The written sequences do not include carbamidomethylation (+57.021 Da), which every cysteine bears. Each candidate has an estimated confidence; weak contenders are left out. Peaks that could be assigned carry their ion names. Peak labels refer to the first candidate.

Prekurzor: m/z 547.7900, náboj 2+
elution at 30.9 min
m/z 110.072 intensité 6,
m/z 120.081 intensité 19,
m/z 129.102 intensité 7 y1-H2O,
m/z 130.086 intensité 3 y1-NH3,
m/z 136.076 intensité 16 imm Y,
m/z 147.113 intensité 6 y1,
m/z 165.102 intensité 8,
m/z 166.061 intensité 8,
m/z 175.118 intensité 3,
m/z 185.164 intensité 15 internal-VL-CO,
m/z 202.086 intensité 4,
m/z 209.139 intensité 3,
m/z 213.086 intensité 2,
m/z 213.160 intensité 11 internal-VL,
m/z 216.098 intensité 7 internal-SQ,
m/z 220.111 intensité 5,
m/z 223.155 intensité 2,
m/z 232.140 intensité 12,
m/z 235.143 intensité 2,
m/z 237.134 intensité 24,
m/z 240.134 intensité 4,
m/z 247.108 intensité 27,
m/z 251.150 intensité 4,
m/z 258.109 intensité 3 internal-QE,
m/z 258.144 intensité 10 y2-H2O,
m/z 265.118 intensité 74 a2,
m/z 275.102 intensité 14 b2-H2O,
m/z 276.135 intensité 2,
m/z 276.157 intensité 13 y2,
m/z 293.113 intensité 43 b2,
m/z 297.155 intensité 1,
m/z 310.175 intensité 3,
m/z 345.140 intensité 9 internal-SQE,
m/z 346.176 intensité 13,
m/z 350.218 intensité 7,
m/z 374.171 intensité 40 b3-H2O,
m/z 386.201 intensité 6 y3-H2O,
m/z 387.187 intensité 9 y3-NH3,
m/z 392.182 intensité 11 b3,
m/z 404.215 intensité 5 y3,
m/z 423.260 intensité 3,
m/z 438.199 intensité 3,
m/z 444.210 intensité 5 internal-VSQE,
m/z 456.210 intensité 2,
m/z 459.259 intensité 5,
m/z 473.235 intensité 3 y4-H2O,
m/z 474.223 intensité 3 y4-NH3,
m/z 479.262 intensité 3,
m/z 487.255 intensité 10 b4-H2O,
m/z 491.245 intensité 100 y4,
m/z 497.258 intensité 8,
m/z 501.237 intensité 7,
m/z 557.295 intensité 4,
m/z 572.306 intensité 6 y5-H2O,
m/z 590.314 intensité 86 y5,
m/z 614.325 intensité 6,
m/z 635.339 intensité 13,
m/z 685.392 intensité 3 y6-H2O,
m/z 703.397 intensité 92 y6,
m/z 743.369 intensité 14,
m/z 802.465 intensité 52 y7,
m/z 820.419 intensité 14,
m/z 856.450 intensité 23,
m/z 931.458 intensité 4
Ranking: {"EYVLVSQEK": 0.99}
Modifications: none
Elemental formula: C49H79N11O17
Calculated monoisotopic mass: 1093.5655 Da
Precursor mass error: -0.1 ppm
Share of listed intensity explained: 71%
Bonds covered: 7 of 8

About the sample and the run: Origin (species): Homo sapiens. Protease for the digest: trypsin. Fragmentation | HCD.